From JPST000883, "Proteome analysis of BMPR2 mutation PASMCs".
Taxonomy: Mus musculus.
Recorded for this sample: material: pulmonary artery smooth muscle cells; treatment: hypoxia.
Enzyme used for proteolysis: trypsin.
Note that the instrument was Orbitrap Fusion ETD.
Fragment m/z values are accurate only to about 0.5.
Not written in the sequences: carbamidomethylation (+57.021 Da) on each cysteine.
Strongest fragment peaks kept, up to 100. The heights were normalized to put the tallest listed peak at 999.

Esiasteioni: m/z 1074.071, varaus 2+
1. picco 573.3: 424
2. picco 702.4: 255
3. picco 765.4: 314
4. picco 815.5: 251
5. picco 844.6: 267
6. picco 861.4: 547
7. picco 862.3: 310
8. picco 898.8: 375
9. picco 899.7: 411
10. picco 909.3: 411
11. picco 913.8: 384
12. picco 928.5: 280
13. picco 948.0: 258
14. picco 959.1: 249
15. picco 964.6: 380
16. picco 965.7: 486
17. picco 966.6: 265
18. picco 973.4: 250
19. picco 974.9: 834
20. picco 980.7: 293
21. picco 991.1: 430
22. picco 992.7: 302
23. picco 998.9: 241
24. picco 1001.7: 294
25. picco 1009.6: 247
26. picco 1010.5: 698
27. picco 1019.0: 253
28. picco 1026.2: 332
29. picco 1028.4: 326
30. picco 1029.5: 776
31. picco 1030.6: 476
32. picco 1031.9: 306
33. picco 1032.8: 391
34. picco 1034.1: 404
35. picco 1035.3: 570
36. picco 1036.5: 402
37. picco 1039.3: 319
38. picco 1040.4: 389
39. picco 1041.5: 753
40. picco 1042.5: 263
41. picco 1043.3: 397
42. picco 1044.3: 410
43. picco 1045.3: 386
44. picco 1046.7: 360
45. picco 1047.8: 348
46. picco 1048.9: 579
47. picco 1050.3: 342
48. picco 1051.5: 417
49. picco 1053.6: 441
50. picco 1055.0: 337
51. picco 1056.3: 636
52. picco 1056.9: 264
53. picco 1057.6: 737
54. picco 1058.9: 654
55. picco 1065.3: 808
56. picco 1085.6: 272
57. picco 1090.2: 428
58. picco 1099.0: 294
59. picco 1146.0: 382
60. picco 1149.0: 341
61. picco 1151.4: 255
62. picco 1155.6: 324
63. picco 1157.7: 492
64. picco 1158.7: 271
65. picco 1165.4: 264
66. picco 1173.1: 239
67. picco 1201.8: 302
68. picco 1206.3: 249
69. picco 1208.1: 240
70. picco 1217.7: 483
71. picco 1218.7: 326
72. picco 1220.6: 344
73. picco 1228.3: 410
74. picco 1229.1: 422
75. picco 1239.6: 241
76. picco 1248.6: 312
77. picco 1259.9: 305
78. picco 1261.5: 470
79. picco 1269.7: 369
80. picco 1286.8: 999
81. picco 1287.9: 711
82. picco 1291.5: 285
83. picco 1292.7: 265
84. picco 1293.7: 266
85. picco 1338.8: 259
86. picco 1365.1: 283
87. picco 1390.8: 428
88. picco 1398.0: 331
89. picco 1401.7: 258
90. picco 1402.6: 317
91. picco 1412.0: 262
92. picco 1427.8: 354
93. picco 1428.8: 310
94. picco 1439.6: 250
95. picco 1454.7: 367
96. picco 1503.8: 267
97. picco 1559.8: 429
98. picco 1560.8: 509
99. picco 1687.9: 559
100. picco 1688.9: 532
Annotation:
1286.8 → y11
1065.3 → precursor-H2O²⁺
1029.5 → y9
1287.9 → y11+i
1687.9 → y16 or b16
861.4 → b9
1560.8 → y14+i
1157.7 → y10
1030.6 → y9+i
1559.8 → y14
573.3 → y5
862.3 → b9+i
928.5 → y8
1158.7 → y10+i
844.6 → y16²⁺ or b16²⁺
1401.7 → y12
702.4 → y6
815.5 → y7
973.4 → b10-NH3
Match: KAMEGAGTDEKTLIEILATR (0.99)
Share of listed intensity explained: 23%
Residues whose order the peaks leave open: K1-A6, G7-T8, I16-R20